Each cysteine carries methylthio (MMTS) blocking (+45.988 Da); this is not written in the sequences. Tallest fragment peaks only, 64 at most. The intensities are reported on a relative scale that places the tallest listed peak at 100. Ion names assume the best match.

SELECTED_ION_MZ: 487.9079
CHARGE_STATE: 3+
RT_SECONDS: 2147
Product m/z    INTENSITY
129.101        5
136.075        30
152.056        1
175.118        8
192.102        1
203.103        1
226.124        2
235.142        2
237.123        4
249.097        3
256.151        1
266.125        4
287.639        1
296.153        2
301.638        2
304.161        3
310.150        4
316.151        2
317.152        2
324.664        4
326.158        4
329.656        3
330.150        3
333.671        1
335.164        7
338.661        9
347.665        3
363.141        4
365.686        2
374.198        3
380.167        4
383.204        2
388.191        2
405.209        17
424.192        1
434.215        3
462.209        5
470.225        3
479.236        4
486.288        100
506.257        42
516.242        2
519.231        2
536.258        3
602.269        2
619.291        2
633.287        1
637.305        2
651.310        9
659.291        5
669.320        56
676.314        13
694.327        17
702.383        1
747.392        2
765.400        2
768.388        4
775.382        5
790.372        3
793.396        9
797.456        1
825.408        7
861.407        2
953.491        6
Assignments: 175.118 y1 +R | 304.161 y2 +E | 405.209 y3 +T | 506.257 y4 +T | 669.320 y5 +Y | 335.164 y5^2 | 768.388 y6 +V | 825.408 y7 +G | 266.125 b2 +QH | 380.167 b3 +N | 479.236 b4 +V | 536.258 b5 +G | 637.305 b6 +T | 694.327 b7 +G | 347.665 b7^2 | 793.396 b8 +V | 651.310 y5-18 | 326.158 y5-18^2 | 249.097 b2-17 | 363.141 b3-17 | 462.209 b4-17 | 519.231 b5-17 | 619.291 b6-18 | 310.150 b6-18^2 | 676.314 b7-18 | 338.661 b7-18^2 | 775.382 b8-18 | 765.400 a8 | 203.103 internal TT | 136.075 Y immonium
Putative peptide: QHNVGTGVYTTER
Reliability: secure
PTMs: none
Bonds covered: 11 of 12
Source protein: Lysozyme-1 (lys-1, G3C8W1)
Organism: Heligmosomoides polygyrus
Measured neutral mass: 1460.702 Da

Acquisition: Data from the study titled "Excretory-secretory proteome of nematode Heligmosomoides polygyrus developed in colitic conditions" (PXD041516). The sample material stems from Heligmosomoides polygyrus bakeri. Sample details: material: excretory-secretory products; time: L4 stage (6 days post infection). For digestion, trypsin was used. Note that the instrument was LTQ Orbitrap Elite.